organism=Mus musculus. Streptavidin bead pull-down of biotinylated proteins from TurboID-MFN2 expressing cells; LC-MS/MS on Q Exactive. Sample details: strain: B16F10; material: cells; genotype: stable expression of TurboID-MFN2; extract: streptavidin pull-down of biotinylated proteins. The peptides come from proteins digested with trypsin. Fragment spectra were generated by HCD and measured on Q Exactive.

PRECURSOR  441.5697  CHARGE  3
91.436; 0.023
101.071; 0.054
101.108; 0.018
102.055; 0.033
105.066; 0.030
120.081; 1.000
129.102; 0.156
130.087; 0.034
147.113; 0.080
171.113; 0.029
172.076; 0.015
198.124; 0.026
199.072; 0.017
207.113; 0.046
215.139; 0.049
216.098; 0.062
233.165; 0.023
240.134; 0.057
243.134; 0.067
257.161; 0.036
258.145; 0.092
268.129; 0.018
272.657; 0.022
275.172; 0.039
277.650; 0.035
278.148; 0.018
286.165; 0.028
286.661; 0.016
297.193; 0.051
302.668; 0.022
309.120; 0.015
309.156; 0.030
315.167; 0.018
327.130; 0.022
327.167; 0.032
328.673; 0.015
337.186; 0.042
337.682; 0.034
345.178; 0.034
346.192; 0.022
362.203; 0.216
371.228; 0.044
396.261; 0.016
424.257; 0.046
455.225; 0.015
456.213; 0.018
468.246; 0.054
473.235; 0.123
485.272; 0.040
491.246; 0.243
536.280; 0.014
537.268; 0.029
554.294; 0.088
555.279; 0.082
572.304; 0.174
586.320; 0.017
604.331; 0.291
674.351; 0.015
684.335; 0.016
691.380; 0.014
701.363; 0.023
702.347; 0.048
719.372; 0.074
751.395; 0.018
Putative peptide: KELNSFLESQK
Probability: 99%
Competing matches: nothing close
Calculated mass: 1321.6878 Da | Share of listed intensity explained: 82% | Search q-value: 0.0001 | Protein match: Serine/threonine-protein kinase TAO1 (Taok1, Q5F2E8) | Position in protein: 546-556 | Protein's organism: Mus musculus | Measured neutral mass: 1321.687 Da | Residues the ladder does not order: K1-E2
Labelled peaks: 120.08 [immonium F] | 604.33 [y(5)] | 491.25 [y(4)] | 362.20 [y(3)] | 572.30 [b(5)] | 129.10 [y(1)-H2O] | 473.24 [y(4)-H2O] | 258.15 [b(2)] | 554.29 [b(5)-H2O] | 555.28 [b(5)-NH3] | 147.11 [y(1)] | 719.37 [b(6)] | 243.13 [internal-EL] | 216.10 [internal-SQ] | 240.13 [b(2)-H2O] | 468.25 [b(4)-NH3] | 101.07 [immonium Q] | 215.14 [internal-EL-CO] | 702.35 [b(6)-NH3] | 371.23 [b(3)] | 485.27 [b(4)] | 275.17 [y(2)] | 257.16 [y(2)-H2O] | 277.65 [b(5)-H2O++] | 345.18 [y(3)-NH3] | 130.09 [y(1)-NH3] | 102.06 [immonium E] | 701.36 [b(6)-H2O] | 302.67 [y(5)++] | 315.17 [internal-LNS] | 751.40 [y(6)] | 101.11 [a(1)] | 586.32 [y(5)-H2O] | 691.38 [a(6)]